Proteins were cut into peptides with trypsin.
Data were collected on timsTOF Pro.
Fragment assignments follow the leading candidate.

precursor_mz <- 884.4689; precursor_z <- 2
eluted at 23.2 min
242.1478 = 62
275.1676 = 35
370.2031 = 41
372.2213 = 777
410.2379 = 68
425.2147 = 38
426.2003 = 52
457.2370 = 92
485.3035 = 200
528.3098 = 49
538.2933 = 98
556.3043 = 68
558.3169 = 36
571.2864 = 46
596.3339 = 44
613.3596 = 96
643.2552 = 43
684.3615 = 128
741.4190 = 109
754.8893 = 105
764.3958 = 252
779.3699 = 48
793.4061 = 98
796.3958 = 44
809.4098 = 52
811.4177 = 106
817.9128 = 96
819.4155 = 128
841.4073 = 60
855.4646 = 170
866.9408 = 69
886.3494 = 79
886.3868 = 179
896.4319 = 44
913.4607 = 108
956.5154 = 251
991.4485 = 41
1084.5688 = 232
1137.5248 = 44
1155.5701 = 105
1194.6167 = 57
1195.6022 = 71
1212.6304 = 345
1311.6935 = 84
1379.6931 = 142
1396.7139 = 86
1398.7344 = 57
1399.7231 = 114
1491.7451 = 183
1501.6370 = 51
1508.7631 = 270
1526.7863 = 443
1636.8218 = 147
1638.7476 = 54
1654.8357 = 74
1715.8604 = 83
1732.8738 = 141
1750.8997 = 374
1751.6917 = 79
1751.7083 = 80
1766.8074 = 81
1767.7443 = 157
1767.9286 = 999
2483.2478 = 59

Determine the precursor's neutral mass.
Mass (neutral) 1766.923 Da, computed as (m/z − 1.00728) × 2.

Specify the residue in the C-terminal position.
K (lysine).

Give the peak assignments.
mz,ion
275.1676,y2 +QK
372.2213,y3 +P
485.3035,y4 +L
613.3596,y5 +Q
741.4190,y6 +Q
855.4646,y7 +N
956.5154,y8 +T
1084.5688,y9 +Q
1212.6304,y10 +Q
1311.6935,y11 +V
1398.7344,y12 +S
1526.7863,y13 +Q
1654.8357,y14 +Q
242.1478,b2 +LQ
370.2031,b3 +Q
457.2370,b4 +S
556.3043,b5 +V
684.3615,b6 +Q
913.4607,b8 +QT
1155.5701,b10 +NQ
1396.7139,b12 +QL
596.3339,y5-NH3
1194.6167,y10-H2O
1195.6022,y10-NH3
1508.7631,y13-H2O
754.8893,y13-H2O^2
1636.8218,y14-H2O
819.4155,y14-NH3^2
538.2933,b5-H2O
896.4319,b8-NH3
1379.6931,b12-NH3
528.3098,a5
1767.9286,p

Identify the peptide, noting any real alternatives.
LQQSVQQTNQQLPQK [99%]

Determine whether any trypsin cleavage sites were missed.
Zero missed sites.

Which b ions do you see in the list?
b2, b3, b4, b5, b6, b8, b10 and b12.